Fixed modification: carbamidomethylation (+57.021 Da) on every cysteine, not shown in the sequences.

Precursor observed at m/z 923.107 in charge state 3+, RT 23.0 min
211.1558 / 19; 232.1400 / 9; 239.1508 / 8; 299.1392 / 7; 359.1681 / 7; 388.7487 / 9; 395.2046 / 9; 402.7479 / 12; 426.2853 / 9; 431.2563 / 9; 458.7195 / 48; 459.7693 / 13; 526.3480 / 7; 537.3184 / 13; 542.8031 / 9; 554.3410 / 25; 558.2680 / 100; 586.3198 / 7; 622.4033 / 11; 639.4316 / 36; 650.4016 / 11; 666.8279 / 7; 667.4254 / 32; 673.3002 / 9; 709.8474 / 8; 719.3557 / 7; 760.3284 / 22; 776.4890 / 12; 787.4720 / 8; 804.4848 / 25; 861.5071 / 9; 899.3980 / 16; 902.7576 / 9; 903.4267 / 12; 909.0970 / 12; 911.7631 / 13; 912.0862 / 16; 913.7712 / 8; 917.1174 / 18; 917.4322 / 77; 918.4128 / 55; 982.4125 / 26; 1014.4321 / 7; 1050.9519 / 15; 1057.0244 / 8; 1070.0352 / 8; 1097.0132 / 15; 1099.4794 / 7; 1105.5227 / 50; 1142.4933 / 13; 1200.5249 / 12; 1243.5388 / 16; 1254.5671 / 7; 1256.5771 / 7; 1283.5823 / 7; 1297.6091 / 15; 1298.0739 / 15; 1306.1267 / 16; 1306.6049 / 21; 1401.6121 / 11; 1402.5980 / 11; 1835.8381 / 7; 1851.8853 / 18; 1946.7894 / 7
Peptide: RVLGQLHGGPSSCSATGADRSDYYGR [99%]
Monoisotopic mass: 2766.2892 Da | Bonds covered: 13 of 25 | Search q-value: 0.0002 | Protein: Lysyl endopeptidase (Q7M135) | Measured neutral mass: 2766.299 Da
Matched peaks:
| m/z | ion |
|---|---|
| 232.1400 | y2 |
| 395.2046 | y3 |
| 558.2680 | y4 |
| 673.3002 | y5 |
| 760.3284 | y6 |
| 458.7195 | y7^2 |
| 982.4125 | y19^2 |
| 1050.9519 | y20^2 |
| 1256.5771 | y24^2 |
| 426.2853 | b4 |
| 554.3410 | b5 |
| 667.4254 | b6 |
| 804.4848 | b7 |
| 402.7479 | b7^2 |
| 861.5071 | b8 |
| 431.2563 | b8^2 |
| 459.7693 | b9^2 |
| 1851.8853 | b19 |
| 1105.5227 | b22^2 |
| 899.3980 | y7-NH3 |
| 1014.4321 | y8-NH3 |
| 1142.4933 | y10-NH3 |
| 1243.5388 | y11-NH3 |
| 1401.6121 | y13-NH3 |
| 1946.7894 | y19-NH3 |
| 1297.6091 | y25-NH3^2 |
| 239.1508 | b2-NH3 |
| 537.3184 | b5-NH3 |
| 650.4016 | b6-NH3 |
| 787.4720 | b7-NH3 |
| 542.8031 | b11-H2O^2 |
| 586.3198 | b12-H2O^2 |
| 666.8279 | b13-NH3^2 |
| 709.8474 | b14-H2O^2 |
| 1097.0132 | b22-NH3^2 |
| 526.3480 | a5 |
| 639.4316 | a6 |
| 776.4890 | a7 |
| 917.4322 | parent-NH3^3 |
| 359.1681 | internal DRS |

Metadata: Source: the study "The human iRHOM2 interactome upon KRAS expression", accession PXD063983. Species of origin: Homo sapiens. Conditions of this sample: material: cells (anti-HA immunoprecipitate); genotype: HA-iRhom2 wild type; treatment: KRAS G12V expression; medium: DMEM high glucose with 10% FBS; extract: anti-HA pull-down, on-bead tryptic digest. Proteolytic enzyme: trypsin. For these measurements the instrument was Q Exactive and fragmentation was done by HCD.